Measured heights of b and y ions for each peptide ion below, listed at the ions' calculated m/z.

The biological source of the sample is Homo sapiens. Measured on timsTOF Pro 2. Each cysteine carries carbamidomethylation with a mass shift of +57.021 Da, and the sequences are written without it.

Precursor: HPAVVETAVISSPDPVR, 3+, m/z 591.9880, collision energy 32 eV
235.119 66 b2
371.240 100 y3
509.290 54 b10++
583.320 33 y5
633.336 31 b6
670.352 63 y6
685.370 36 y13++
734.383 37 b7
757.384 16 y7
805.420 50 b8
870.468 47 y8
904.489 58 b9
1017.573 27 b10
1040.573 7 y10

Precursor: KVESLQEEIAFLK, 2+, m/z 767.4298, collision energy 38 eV
228.171 85 b2
260.197 100 y2
357.213 57 b3
407.265 51 y3
478.302 50 y4
557.329 53 b5
591.386 46 y5
685.388 46 b6
720.429 82 y6
814.430 38 b7
849.472 53 y7
943.473 8 b8
977.530 38 y8
1090.614 50 y9
1127.594 41 b10
1177.646 32 y10
1306.689 41 y11
1387.747 47 b12

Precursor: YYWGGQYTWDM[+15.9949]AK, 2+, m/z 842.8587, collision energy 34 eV
327.134 50 b2
365.185 67 y3
480.212 95 y4
513.213 73 b3
570.235 66 b4
627.256 44 b5
666.292 58 y5
767.339 56 y6
918.378 42 b7
930.403 34 y7
1019.426 45 b8
1058.461 100 y8
1115.483 71 y9
1172.504 46 y10
1358.583 26 y11

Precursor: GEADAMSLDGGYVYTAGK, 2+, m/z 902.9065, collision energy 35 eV
275.171 53 y3
373.135 43 b4
376.219 100 y4
444.173 56 b5
539.282 15 y5
575.213 38 b6
638.351 36 y6
662.245 48 b7
775.329 46 b8
801.414 28 y7
858.436 41 y8
890.356 46 b9
915.457 43 y9
1030.484 21 y10
1230.600 37 y12
1361.641 38 y13

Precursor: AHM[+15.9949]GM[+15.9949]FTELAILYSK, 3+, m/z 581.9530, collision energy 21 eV
234.145 84 y2
312.192 80 y5++
397.208 43 y3
404.252 62 y7++
469.181 61 b8++
510.292 59 y4
525.723 100 b9++
560.196 75 b5
561.241 50 b10++
617.783 81 b11++
623.376 29 y5
666.349 84 y11++
674.325 51 b12++
694.413 83 y6
707.264 23 b6
807.497 53 y7
808.312 53 b7
936.540 41 y8
937.354 43 b8
1037.588 38 y9
1184.656 18 y10

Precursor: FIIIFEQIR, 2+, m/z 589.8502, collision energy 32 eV
261.160 49 b2
374.244 35 b3
416.262 45 y3
545.304 42 y4
634.396 47 b5
692.373 55 y5
805.457 100 y6
918.541 68 y7

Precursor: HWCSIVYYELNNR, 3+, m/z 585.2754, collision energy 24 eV
323.169 91 y5++
403.205 44 y3
473.716 4 b7++
571.208 100 b4
645.331 77 y5
684.292 60 b5
783.361 46 b6
946.424 59 b7
971.458 76 y7

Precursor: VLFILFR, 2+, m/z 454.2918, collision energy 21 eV
322.187 19 y2
360.228 41 b3
435.271 19 y3
473.312 19 b4
548.355 46 y4
586.396 9 b5
695.424 100 y5
733.465 9 b6
808.508 20 y6

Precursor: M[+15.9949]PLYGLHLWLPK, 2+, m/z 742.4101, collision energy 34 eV
244.166 100 y2
245.095 83 b2
358.180 91 b3
543.329 91 y4
656.413 34 y5
691.348 44 b6
793.472 42 y6
828.407 69 b7
941.491 17 b8
963.577 32 y8
1126.641 51 y9
1127.571 45 b9
1240.655 45 b10

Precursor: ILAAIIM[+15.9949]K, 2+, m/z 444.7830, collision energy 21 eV
227.175 63 b2
294.148 32 y2
407.232 29 y3
520.316 48 y4
591.353 42 y5
662.391 100 y6
775.475 67 y7